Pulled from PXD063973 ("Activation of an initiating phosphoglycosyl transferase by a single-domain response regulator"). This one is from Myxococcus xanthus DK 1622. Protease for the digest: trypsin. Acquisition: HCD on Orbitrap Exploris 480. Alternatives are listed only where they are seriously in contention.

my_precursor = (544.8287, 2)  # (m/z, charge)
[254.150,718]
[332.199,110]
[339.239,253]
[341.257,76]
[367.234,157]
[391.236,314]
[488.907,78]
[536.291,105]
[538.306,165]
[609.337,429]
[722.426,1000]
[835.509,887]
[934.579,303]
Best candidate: GPVILAFFPK
Confidence in the match: confident, 99%
PTMs: none
Intensity explained: 94%
Bonds covered: 6 of 9
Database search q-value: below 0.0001
From protein: thioredoxin-dependent peroxiredoxin (MXAN_6310, Q1CYT8)
Residues: 44-53
Taxon: Myxococcus xanthus
Ions assigned: 254.150 b3; 332.199 internal LAF; 339.239 a4; 367.234 b4; 391.236 y3; 538.306 y4; 609.337 y5; 722.426 y6; 835.509 y7; 934.579 y8